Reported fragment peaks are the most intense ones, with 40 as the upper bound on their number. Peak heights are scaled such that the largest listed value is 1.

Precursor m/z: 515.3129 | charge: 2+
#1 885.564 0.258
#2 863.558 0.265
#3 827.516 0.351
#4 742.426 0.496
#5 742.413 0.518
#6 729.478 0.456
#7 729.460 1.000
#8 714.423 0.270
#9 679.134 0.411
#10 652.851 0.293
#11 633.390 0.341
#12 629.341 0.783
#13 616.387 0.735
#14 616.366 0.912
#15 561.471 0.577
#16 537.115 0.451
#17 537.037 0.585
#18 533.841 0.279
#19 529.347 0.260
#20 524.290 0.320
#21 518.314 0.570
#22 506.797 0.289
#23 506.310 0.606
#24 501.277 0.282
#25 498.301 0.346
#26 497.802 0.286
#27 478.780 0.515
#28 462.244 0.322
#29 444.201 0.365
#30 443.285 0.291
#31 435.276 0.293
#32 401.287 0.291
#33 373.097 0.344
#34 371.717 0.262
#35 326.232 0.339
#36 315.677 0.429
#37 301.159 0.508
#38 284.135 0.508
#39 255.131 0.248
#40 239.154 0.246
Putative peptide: GSRLSGALLR
Assignment confidence: confident
Could also be: -
Molecular formula: C43H80N16O13
Mass error: +2.1 ppm
Matched intensity: 40%
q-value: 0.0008
From protein: Hydroxyproline dehydrogenase (Prodh2, Q8VCZ9)
Position in protein: 68-77
Residues whose order the peaks leave open: G1-S2, G6-A7, L9-R10
Peak assignments:
- 729.46: y7
- 629.34: b7
- 616.39: y6
- 506.31: prec-H2O++
- 284.14: b3-NH3
- 301.16: b3
- 742.43: b8
- 401.29: y3
- 443.29: y8++
- 506.80: prec-NH3++
- 501.28: b5
- 714.42: a8
- 371.72: b8++
- 529.35: y5
- 885.56: y8

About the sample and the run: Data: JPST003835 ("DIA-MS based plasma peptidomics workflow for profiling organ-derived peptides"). This one is from Mus musculus. The sample: material: liver; extract: endogenous peptide extract. A protease was not used on the sample before the peptides were measured. Spectrometer: timsTOF HT.